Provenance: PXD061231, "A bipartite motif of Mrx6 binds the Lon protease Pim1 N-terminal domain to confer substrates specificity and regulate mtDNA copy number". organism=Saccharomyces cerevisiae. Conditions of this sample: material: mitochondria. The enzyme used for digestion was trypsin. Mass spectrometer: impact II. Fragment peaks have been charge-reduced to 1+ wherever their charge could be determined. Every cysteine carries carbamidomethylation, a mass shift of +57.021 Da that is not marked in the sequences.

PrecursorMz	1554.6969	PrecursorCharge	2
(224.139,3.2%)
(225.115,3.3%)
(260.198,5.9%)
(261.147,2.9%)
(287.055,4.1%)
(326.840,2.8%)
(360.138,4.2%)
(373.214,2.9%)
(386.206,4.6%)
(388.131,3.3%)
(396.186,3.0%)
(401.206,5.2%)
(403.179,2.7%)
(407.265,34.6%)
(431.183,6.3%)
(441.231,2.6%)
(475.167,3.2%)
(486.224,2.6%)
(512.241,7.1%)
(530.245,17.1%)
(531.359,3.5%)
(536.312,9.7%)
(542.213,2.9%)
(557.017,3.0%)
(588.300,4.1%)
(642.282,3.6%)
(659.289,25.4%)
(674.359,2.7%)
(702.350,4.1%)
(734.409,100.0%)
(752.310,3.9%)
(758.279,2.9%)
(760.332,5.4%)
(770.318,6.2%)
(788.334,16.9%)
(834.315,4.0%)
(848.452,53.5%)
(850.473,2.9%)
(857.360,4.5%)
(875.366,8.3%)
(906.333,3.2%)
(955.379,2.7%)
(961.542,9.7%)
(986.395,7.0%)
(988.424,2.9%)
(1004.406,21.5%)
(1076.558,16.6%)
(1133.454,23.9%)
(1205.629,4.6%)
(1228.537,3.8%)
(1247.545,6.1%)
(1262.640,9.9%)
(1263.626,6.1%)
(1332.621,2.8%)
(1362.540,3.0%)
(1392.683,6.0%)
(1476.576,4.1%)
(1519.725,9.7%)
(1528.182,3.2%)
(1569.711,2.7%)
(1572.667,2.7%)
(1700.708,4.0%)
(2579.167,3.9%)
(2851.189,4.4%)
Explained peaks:
y2 260.198
y3 407.265
y4 536.312
y6 734.409
y7 848.452
y8 961.542
y9 1076.558
y11 1262.640
y13 1519.725
y22 2579.167
b4 401.206
b5 530.245
b6 659.289
b7 788.334
b8 875.366
b9 1004.406
b10 1133.454
b13 1476.576
b5-H2O 512.241
b7-H2O 770.318
b8-H2O 857.360
b9-H2O 986.395
b11-H2O 1228.537
b15-NH3 1700.708
int(EEES) 475.167
int(DIQE) 486.224
int(PTEFL) 588.300
Suggested sequence: VEATEEESEELDDIQEGEDINPTEFLK [confident]
Calculated mass: 3107.3830 Da | Bond coverage: 17 of 26 | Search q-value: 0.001 | Protein's organism: Saccharomyces cerevisiae | Neutral mass: 3107.379 Da | Order not shown by the fragments: V1-T4, L11-D13, Q15-E16, G17-E18, P22-T23, L26-K27